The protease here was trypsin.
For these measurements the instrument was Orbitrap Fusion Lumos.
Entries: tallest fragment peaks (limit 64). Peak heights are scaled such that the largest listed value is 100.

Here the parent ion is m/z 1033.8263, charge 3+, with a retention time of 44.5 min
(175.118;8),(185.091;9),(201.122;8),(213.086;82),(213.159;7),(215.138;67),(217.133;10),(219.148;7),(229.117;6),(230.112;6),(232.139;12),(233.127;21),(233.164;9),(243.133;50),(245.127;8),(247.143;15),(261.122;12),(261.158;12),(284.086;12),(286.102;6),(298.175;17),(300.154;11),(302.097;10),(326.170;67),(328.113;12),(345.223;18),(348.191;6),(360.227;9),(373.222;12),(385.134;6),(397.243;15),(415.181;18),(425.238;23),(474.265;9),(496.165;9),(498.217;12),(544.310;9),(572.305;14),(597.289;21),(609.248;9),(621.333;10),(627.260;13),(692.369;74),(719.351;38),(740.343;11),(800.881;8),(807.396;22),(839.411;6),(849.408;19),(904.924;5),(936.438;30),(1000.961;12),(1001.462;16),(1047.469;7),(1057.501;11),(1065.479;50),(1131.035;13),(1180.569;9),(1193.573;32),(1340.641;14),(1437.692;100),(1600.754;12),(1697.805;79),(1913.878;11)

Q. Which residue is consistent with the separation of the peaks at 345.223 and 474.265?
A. For a gap of 129.042, the match is glutamate (E), with residue mass 129.043.

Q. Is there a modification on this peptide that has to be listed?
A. Modifications to report: none.

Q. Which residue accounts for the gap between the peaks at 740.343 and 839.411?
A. Taking the difference yields 99.068, in agreement with valine (V), residue mass 99.068.

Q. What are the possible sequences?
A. LEGDPDIVFLSSEPYPFKEEDAFEIGR (confidence 99%)

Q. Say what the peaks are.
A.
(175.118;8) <y1>,(185.091;9) <internal-DP-CO>,(201.122;8) <internal-LS>,(213.086;82) <internal-DP>,(213.159;7) <internal-IV>,(215.138;67) <a2>,(217.133;10) <internal-PF-CO>,(219.148;7) <internal-VF-CO>,(229.117;6) <internal-DI>,(230.112;6) <?>,(232.139;12) <y2>,(233.127;21) <internal-PY-CO>,(233.164;9) <internal-FL-CO>,(243.133;50) <b2>,(245.127;8) <internal-PF>,(247.143;15) <internal-VF>,(261.122;12) <internal-PY>,(261.158;12) <internal-FL>,(284.086;12) <internal-EGD-H2O>,(286.102;6) <?>,(298.175;17) <?>,(300.154;11) <b3>,(302.097;10) <internal-EGD>,(326.170;67) <internal-PDI>,(328.113;12) <internal-DPD>,(345.223;18) <y3>,(348.191;6) <internal-FLS>,(360.227;9) <internal-IVF>,(373.222;12) <internal-PFK>,(385.134;6) <internal-GDPD>,(397.243;15) <?>,(415.181;18) <b4>,(425.238;23) <internal-PDIV>,(474.265;9) <y4>,(496.165;9) <?>,(498.217;12) <?>,(544.310;9) <?>,(572.305;14) <internal-PDIVF>,(597.289;21) <y10^2>,(609.248;9) <b6-H2O>,(621.333;10) <y5>,(627.260;13) <b6>,(692.369;74) <y6>,(719.351;38) <y12^2>,(740.343;11) <b7>,(800.881;8) <y13^2>,(807.396;22) <y7>,(839.411;6) <b8>,(849.408;19) <y14^2>,(904.924;5) <y15-H2O^2>,(936.438;30) <y8>,(1000.961;12) <y17^2>,(1001.462;16) <y17^2 M+1>,(1047.469;7) <y9-H2O>,(1057.501;11) <y18^2>,(1065.479;50) <y9>,(1131.035;13) <y19^2>,(1180.569;9) <y20^2>,(1193.573;32) <y10>,(1340.641;14) <y11>,(1437.692;100) <y12>,(1600.754;12) <y13>,(1697.805;79) <y14>,(1913.878;11) <y16>

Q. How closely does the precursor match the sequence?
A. The calculated m/z equals 1033.8326; accordingly, the error equals -6.1 ppm.